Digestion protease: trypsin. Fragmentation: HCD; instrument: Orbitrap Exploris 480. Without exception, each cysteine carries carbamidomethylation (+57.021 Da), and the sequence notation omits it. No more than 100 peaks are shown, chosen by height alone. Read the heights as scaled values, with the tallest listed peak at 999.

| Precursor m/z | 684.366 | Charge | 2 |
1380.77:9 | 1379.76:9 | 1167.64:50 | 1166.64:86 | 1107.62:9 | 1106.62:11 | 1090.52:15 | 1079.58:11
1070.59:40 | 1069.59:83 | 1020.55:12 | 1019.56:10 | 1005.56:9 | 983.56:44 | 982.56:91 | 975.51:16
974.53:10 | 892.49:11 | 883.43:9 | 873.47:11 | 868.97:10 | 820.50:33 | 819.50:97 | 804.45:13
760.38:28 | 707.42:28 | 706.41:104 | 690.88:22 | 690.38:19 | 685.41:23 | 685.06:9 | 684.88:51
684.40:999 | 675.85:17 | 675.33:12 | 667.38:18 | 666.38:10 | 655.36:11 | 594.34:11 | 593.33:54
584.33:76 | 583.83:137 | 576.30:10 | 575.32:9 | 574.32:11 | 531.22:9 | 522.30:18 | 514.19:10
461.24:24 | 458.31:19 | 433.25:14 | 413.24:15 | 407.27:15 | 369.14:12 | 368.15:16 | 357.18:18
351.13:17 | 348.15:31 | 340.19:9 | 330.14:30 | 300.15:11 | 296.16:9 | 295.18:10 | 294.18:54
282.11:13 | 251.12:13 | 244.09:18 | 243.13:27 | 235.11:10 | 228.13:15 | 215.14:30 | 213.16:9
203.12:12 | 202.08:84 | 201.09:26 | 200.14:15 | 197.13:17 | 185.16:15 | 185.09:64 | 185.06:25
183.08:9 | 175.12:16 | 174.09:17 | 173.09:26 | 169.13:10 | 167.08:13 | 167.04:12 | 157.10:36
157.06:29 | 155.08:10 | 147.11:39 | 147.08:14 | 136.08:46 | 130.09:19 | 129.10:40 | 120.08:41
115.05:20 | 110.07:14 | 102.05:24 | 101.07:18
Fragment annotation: 147.11 [y1], 294.18 [y2], 407.27 [y3], 522.30 [y4], 593.33 [y5], 706.41 [y6], 819.50 [y7], 982.56 [y8], 1069.59 [y9], 1166.64 [y10], 583.83 [y10^2+], 202.08 [b2], 129.10 [y1-H2O], 130.09 [y1-NH3], 576.30 [y5-NH3], 185.06 [b2-NH3], 282.11 [b3-NH3], 368.15 [b4-H2O], 531.22 [b5-H2O], 174.09 [a2], 675.85 [parent-NH3^2+], 157.10 [internal PS-CO], 167.08 [internal PS-H2O], 185.09 [internal PS], 300.15 [internal IAD], 413.24 [internal IIAD], 461.24 [internal PSYI], 574.32 [internal PSYII], 120.08 [immonium F], 136.08 [immonium Y], 295.18 [y2 isotope], 584.33 [y10^2+ isotope], 594.34 [y5 isotope], 707.42 [y6 isotope], 820.50 [y7 isotope], 983.56 [y8 isotope], 1070.59 [y9 isotope], 1167.64 [y10 isotope]
Candidates:
1. SNPSYIIADIFK | near certain, 99%
Elemental formula: C64H98N14O19
Calculated mass: 1366.7133 Da
Share of listed intensity explained: 45%
Observed mass: 1366.717 Da
Order not fixed by the main ion series: S1-N2